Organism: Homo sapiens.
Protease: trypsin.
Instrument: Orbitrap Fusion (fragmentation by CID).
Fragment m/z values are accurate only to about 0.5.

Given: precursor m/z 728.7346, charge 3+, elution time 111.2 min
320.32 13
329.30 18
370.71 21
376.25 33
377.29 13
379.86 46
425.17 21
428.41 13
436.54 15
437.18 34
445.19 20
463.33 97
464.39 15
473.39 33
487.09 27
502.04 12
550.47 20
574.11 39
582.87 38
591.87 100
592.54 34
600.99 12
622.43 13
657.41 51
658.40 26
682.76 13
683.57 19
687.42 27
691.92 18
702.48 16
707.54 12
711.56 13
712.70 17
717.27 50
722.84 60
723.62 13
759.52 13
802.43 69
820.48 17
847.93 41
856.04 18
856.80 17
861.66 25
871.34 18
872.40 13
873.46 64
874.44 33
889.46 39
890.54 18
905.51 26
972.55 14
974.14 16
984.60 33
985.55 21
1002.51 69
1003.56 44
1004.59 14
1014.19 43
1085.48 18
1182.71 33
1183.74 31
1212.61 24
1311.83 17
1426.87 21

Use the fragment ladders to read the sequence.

With a charge of 3+, the precursor at m/z 728.7346 amounts to 2183.182 Da as a neutral molecule.

y series, read from the C-terminus, starting from water plus a proton (19.018):
y1 376.25: +357.23 = K(+229.16)
y2 463.33: +87.08 = S
y3 657.41: +194.08 = H(+57.02)
y5 873.46: +216.05 = maybe D + T, or E + S; order not shown
y6 972.55: +99.09 = V
y7 1085.48: +112.93 = L/I
y8 1182.71: +97.23 = P
From the last y ion up to MH+: 1001.48 = an unread stretch

Start at 1.007 (a proton) and follow the b series from the N-terminus:
b? 687.42: +686.41 = an unread stretch
b? 802.43: +115.01 = D
b? 889.46: +87.03 = S
b? 1002.51: +113.05 = L/I
b? 1212.61: +210.10 = maybe L/I + P; order not shown
b? 1311.83: +99.22 = V
b? 1426.87: +115.04 = D

From b 1426.87, y 657.41 and the neutral mass: 100.92 = T

Result: (686.41 Da)DSLPLVDTH(cam)SK(tmt), incomplete where a mass is shown. L = Leu or Ile.

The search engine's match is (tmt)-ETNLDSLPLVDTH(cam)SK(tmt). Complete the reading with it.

(tmt)-ETNL weighs 686.380, for the gap of 686.41.
Total: 2183.184 Da calculated, 2183.182 Da from the precursor.

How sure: high
Fragment annotation: 329.30 y3 2+, 376.25 y1, 379.86 y4 2+, 463.33 y2, 464.39 y2 iso1, 502.04 b7 2+, 550.47 b8 2+, 591.87 y8 2+, 657.41 y3, 658.40 y3 iso1, 687.42 b4, 691.92 y10 2+, 722.84 prec-H2O 3+, 802.43 b5, 861.66 b13 2+, 873.46 y5, 874.44 y5 iso1, 889.46 b6, 890.54 b6 iso1, 972.55 y6, 1002.51 b7, 1003.56 b7 iso1, 1085.48 y7, 1182.71 y8, 1212.61 b9, 1311.83 b10, 1426.87 b11